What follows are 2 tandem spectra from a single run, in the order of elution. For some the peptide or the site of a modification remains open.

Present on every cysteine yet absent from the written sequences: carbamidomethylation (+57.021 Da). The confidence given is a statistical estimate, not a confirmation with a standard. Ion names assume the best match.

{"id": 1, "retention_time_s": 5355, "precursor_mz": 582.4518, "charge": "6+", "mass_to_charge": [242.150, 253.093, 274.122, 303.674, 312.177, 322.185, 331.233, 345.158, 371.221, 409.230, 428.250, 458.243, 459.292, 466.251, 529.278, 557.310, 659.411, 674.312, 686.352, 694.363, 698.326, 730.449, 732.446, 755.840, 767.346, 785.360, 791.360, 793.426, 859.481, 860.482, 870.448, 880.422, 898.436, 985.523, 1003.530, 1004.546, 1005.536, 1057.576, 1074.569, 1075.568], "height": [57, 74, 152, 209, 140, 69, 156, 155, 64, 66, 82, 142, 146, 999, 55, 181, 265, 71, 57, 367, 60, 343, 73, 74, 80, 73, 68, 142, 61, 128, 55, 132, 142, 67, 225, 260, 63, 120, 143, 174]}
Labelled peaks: 253.093 int HD; 312.177 y2; 322.185 b3; 409.230 y3; 428.250 int IKEG; 466.251 y4; 674.312 y12^2; 694.363 y6; 698.326 b6; 755.840 y13^2; 767.346 b7-H2O; 785.360 b7; 791.360 y14^2; 793.426 y7; 870.448 a8; 880.422 b8-H2O; 898.436 b8
Candidates, best first:
* ALHDNFSIKEGLMTTIHAYTGDQMVLDGPHR with a sodium ion in place of a proton (+21.982 Da); the site is not settled, probability 40%
* other, probability 60%

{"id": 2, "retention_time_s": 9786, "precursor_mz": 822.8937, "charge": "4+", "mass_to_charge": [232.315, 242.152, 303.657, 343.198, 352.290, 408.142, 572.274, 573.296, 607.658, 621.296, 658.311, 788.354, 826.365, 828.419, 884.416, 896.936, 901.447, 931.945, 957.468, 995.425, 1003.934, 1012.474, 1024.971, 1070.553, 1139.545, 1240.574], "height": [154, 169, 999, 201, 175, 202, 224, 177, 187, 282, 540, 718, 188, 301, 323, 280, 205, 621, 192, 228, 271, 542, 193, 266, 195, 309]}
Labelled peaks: 242.152 int QI; 658.311 b6; 828.419 y8; 884.416 b8; 931.945 y18^2; 957.468 y9; 995.425 b9-NH3; 1003.934 b18^2; 1012.474 b9; 1024.971 y19^2; 1070.553 y10; 1240.574 b11
Candidates, best first:
* VSAERDPEQIDWAADGVEIVLEATGFFASK plus a potassium ion in place of a proton (+37.956 Da), site not determined, probability 40%
* other, probability 60%

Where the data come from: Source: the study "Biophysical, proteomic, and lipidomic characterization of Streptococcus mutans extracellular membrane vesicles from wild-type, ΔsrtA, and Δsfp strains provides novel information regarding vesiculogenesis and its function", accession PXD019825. This sample is of Streptococcus mutans serotype C origin. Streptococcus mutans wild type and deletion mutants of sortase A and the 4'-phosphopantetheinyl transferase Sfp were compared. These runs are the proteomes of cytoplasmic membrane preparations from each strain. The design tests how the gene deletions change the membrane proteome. Sample details: material: cytoplasmic membrane; medium: Terleckyj defined medium; genotype: wild type. Proteolysis: trypsin. The peptides were measured on Q Exactive HF.